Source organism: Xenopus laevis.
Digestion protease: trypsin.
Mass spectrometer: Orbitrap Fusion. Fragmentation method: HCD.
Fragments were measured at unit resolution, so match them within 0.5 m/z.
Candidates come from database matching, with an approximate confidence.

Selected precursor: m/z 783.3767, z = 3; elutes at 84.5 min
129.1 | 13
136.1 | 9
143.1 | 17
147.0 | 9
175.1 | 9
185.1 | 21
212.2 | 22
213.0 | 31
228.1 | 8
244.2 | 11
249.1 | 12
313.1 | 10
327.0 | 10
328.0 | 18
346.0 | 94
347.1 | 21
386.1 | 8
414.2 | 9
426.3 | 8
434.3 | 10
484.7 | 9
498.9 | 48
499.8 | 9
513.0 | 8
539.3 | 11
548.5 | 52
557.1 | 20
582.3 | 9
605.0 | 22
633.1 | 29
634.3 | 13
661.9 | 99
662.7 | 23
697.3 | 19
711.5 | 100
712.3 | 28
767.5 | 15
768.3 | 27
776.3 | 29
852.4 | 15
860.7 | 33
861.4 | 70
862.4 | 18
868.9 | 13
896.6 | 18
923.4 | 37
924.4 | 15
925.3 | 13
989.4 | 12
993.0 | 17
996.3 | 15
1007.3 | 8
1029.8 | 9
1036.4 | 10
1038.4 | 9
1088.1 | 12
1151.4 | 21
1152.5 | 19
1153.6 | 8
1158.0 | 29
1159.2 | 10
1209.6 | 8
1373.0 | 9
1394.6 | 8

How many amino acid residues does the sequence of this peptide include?
Peptide length = 21 residues.

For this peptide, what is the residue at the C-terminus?
D = aspartate.

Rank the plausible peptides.
REEAFPHEVINVLADAPNPDD, 99%

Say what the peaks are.
249.1 y2, 346.0 y3, 557.1 y5, 633.1 b5, 434.3 b7++, 996.3 b8, 498.9 b8++, 548.5 b9++, 605.0 b10++, 661.9 b11++, 711.5 b12++, 768.3 b13++, 861.4 b15++, 896.6 b16++, 328.0 y3-H2O, 993.0 b18-H2O++, 129.1 a1, 634.3 b5 iso1

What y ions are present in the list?
y2, y3 and y5.

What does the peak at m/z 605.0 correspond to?
At m/z 605.0: b10++, corresponding to the first 10 residues (REEAFPHEVI), charge 2+.